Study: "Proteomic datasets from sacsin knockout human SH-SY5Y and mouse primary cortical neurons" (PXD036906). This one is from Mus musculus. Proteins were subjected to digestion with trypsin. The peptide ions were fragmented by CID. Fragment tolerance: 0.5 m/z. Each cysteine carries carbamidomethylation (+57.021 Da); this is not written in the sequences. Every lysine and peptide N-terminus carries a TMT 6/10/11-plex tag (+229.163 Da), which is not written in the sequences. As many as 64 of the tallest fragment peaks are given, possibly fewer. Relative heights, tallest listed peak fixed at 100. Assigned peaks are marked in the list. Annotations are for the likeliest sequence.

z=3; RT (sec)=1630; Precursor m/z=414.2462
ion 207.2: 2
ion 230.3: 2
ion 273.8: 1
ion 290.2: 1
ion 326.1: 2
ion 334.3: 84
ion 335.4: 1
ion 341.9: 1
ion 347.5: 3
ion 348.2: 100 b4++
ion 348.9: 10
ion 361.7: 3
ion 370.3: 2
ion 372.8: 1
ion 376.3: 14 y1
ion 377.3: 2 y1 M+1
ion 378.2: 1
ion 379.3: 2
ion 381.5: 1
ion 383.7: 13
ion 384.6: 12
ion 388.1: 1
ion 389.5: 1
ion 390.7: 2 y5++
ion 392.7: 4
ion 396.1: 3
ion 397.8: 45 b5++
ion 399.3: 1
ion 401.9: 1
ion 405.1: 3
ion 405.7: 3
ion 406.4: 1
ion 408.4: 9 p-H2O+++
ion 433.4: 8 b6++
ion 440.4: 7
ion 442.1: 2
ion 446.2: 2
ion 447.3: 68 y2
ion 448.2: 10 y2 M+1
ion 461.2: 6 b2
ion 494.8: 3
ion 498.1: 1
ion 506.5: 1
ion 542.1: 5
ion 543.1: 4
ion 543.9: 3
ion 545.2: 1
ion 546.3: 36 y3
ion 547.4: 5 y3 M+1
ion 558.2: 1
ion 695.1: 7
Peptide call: ACPHVAK
Chance of being right: 0.99
Monoisotopic mass: 1239.7164 Da | Precursor error: +0.3 ppm | Explained intensity: 61% | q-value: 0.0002 | Protein: Cytosolic carboxypeptidase 1 (Agtpbp1, Q641K1) | Location: 561-567 | Protein's organism: Mus musculus | Precursor neutral mass: 1239.717 Da